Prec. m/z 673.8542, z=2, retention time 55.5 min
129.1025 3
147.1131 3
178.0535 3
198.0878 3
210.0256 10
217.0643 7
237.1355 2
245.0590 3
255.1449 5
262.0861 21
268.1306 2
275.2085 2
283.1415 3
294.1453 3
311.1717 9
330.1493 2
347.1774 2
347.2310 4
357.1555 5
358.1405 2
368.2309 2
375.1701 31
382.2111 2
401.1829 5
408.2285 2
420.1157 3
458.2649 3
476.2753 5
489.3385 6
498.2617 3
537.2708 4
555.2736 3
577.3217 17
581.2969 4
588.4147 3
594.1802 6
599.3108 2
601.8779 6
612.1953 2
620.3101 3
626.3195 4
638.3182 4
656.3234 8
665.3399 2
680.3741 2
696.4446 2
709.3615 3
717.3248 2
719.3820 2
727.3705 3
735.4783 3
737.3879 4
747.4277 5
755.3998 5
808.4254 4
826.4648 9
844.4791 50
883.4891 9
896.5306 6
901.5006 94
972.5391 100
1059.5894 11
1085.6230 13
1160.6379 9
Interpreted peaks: y1-H2O = 129.10 | y1 = 147.11 | b2-CH4SO = 198.09 | b2-NH3 = 245.06 | b2 = 262.09 | AGPG internal = 283.14 | b3-CH4SO = 311.17 | a3 = 347.18 | y3 = 347.23 | b3-NH3 = 358.14 | b3 = 375.17 | b4-CH4SO = 382.21 | y4-H2O = 458.26 | y4 = 476.28 | y5 = 577.32 | parent-NH3^2 = 665.34 | y7 = 747.43 | y8-H2O = 826.46 | y8 = 844.48 | y9-H2O = 883.49 | y9 = 901.50 | y10 = 972.54 | y11 = 1085.62
Assignment: M[Oxidation]NLAGPGLTETVK (confidence 99%)
Calculated mass: 1345.6912 Da; Precursor error: +2.0 ppm; Explained intensity: 70%; Cleavages seen: 9 of 12; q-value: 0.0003; Measured neutral mass: 1345.694 Da; Residues the ladder does not order: M1-N2, G7-L8, T11-V12

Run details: The sample derives from Chlamydomonas reinhardtii. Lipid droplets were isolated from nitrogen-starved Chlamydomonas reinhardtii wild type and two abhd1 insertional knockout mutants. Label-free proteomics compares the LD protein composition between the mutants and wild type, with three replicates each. Sample details: material: isolated lipid droplets; treatment: nitrogen starvation; genotype: abhd1-1 knockout. Enzymatic digestion was performed using trypsin. For these measurements the instrument was Q Exactive HF.